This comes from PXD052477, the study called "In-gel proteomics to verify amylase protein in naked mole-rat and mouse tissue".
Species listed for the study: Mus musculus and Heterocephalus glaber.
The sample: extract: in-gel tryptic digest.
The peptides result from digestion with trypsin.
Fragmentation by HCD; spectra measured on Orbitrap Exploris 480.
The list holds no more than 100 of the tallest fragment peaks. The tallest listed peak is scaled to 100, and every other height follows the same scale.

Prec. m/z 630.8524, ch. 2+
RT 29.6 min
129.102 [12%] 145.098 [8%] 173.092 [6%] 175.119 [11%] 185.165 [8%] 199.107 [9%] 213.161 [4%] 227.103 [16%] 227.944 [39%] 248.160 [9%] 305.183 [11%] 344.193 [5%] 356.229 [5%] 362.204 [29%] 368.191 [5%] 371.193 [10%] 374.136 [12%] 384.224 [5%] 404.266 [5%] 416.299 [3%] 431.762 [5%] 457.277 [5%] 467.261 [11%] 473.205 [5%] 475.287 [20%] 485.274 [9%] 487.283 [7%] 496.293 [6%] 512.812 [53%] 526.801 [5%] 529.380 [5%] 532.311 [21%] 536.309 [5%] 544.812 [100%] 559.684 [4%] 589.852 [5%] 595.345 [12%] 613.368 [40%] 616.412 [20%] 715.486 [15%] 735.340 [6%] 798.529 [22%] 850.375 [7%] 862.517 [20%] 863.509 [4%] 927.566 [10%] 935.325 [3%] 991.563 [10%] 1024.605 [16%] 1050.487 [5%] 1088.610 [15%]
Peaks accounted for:
- y1 +R, 175.119
- y3 +LK, 416.299
- y4 +L, 529.380
- y5 +S, 616.412
- y6 +V, 715.486
- y7 +M(ox), 862.517
- y7 2+, 431.762
- y8 +E, 991.563
- y8 2+, 496.293
- y9 +P, 1088.610
- y9 2+, 544.812
- y10 2+ +T, 595.345
- b2 +AT, 173.092
- y8-CH4SO, 927.566
- y8-H2O 2+, 487.283
- y9-CH4SO 2+, 512.812
- a2, 145.098
- PEM(ox) internal, 374.136
- PEM(ox)V internal, 473.205
Putative peptide: ATPEM(ox)VSLLKR
Probability correct: 99%
Runners-up: none
Modifications: oxidation on M5 | Monoisotopic mass: 1259.6908 Da | Mass error: -0.4 ppm | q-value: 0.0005 | Neutral mass: 1259.690 Da